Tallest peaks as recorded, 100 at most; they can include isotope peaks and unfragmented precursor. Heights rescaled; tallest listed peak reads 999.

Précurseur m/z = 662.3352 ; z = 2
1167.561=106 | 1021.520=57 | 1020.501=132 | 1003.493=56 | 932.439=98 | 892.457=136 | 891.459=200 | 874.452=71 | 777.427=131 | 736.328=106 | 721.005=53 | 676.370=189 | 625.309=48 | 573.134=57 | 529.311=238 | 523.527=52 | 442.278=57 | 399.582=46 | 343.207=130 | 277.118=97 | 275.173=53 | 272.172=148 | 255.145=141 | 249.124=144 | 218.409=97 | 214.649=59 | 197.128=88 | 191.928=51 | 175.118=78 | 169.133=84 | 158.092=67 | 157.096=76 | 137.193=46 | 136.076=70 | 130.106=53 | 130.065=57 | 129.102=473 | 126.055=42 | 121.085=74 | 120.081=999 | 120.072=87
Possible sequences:
1. GVFENTFSVAPR (99%)
Modified residues: none
Theoretical neutral mass: 1322.6619 Da
Error: -4.6 ppm
Explained intensity: 76%
Backbone bonds with an ion: 10 of 11
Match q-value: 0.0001
From protein: Glycosyl hydrolase, putative (AFUA_2G00680, Q4WIT8)
Location: 72-83
Observed mass: 1322.656 Da
Stretches of unproven order: G1-V2
Peak labels: 120.081 -> imm F, 121.085 -> imm F isotope, 129.102 -> a2, 130.106 -> a2 isotope, 157.096 -> b2, 158.092 -> y1-NH3, 175.118 -> y1, 249.124 -> internal-TF, 255.145 -> y2-NH3, 272.172 -> y2, 277.118 -> internal-FE, 343.207 -> y3, 442.278 -> y4, 529.311 -> y5, 625.309 -> y11-NH3++, 676.370 -> y6, 777.427 -> y7, 874.452 -> y8-NH3, 891.459 -> y8, 892.457 -> y8 isotope, 1003.493 -> y9-NH3, 1020.501 -> y9, 1167.561 -> y10

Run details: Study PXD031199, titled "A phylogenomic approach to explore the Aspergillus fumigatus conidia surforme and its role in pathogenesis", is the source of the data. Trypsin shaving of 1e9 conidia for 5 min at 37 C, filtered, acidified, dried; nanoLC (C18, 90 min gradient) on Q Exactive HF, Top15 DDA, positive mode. The sample: material: conidial surface peptides (trypsin shaving); medium: potato dextrose agar. Cleavage enzyme: trypsin. The measurements were made on Q Exactive HF.